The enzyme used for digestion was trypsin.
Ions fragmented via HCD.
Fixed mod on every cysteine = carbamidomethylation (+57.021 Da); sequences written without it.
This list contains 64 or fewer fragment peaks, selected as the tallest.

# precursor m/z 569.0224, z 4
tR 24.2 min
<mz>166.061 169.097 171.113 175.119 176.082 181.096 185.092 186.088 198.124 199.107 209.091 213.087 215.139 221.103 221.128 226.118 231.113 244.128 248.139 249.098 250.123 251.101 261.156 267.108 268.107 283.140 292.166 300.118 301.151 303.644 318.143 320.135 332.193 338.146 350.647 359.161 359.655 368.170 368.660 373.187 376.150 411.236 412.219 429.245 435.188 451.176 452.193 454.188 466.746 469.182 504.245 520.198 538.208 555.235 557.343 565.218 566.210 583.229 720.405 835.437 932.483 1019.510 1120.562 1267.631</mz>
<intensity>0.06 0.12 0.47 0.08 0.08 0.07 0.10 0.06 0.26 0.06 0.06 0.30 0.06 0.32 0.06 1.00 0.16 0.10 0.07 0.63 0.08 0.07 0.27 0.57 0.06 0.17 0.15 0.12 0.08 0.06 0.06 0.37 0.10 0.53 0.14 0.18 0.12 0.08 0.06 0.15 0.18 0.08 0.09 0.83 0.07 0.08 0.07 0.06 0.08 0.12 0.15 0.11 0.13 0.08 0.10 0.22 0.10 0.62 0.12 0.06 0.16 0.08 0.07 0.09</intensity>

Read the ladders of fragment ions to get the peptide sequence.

Charge 4+ and m/z 569.0224 put the neutral mass of the precursor at 2272.060 Da.

Series: y; read from: C-terminus; start: water plus a proton (19.018):
y2 261.156: +242.138 = tentatively E + L/I, or K + N, order unknown
y3 332.193: +71.037 = A
y4 429.245: +97.052 = P
y5 557.343: +128.098 = K
y6 720.405: +163.062 = Y
y7 835.437: +115.032 = D
y8 932.483: +97.046 = P
y9 1019.510: +87.027 = S
y10 1120.562: +101.052 = T
y11 1267.631: +147.069 = F
Going from the last y ion to the whole peptide (MH+): 1005.44 = a stretch of undetermined residues

The b-ion series, read from the N-terminus, with a start of 1.007 (one proton):
b2 267.108: +266.101 = tentatively E + H, order unknown
b3 338.146: +71.038 = A
b4 469.182: +131.036 = M
b5 583.229: +114.047 = N

Joining the ladders at b 583.229 and y 1267.631: 423.22 = a stretch of undetermined residues

Combined: [266.101]AMN[423.22]FTSPDYKPA[242.138]. These steps give only the mass of each gap.

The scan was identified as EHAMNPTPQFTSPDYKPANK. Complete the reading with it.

The gap of 266.101 is EH, calculated 266.102.
The gap of 423.22 is PTPQ, calculated 423.212.
The gap of 242.138 is NK, calculated 242.138.
Whole peptide: calculated 2272.058 Da, measured 2272.060.

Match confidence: 99%
Assignments: y2 (261.156), y3 (332.193), y4 (429.245), y5 (557.343), y6 (720.405), y7 (835.437), y8 (932.483), y8^2+ (466.746), y9 (1019.510), y10 (1120.562), y11 (1267.631), b2 (267.108), b3 (338.146), b4 (469.182), b5 (583.229), y2-NH3 (244.128), y4-H2O (411.236), y4-NH3 (412.219), b2-H2O (249.098), b3-H2O (320.135), b4-H2O (451.176), b5-H2O (565.218), a5 (555.235), internal-PA (169.097), internal-PT-CO (171.113), internal-PT-H2O (181.096), internal-SP (185.092), internal-AN (186.088), internal-PQ-CO (198.124), internal-PT (199.107), internal-PD (213.087), internal-PQ (226.118), internal-PAN (283.140), internal-YK (292.166), internal-SPD (300.118), internal-PQF (373.187), internal-PDY (376.150), internal-HAMN (454.188), internal-PDYK (504.245)